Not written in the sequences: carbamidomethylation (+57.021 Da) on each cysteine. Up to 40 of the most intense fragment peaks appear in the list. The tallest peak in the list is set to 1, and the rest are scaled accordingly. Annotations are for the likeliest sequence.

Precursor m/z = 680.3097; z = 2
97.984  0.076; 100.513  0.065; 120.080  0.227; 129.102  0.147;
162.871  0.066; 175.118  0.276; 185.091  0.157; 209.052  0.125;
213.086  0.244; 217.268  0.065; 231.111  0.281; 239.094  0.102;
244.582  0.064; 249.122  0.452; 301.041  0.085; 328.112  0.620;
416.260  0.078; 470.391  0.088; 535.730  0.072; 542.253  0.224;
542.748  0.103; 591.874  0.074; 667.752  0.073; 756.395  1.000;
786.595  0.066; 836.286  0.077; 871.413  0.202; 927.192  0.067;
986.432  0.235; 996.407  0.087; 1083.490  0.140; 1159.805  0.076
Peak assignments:
- 175.12: y1
- 416.26: y3
- 756.40: y6
- 871.41: y7
- 986.43: y8
- 1083.49: y9
- 542.25: y9(2+)
- 249.12: a2
- 185.09: int. PD-28
- 213.09: int. PD
- 328.11: int. PDD
- 120.08: immonium F
Candidate: EFPDDPNEQLR
Confidence: 0.99
Mods: none; Chemical formula: C58H86N16O22; Error: -4.0 ppm; Bond coverage: 6 of 10; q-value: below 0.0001; Protein match: Pyruvate, phosphate dikinase (ppdK, A0A0K2GF53); Location: 199-209; Species: Nitrospira moscoviensis; Observed mass: 1358.605 Da

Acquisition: Species sampled: Nitrospira moscoviensis. Conditions of this sample: run type: fraction series; strain: M-1; genome: NZ_CP011801.1; material: cells; medium: NOB mineral salts medium with nitrite; setting: membrane bioreactor, steady state; extract: soluble protein fraction, high pH reversed-phase fractionated; fraction: high pH fraction 8. enzyme=trypsin. Spectra were acquired on Q Exactive.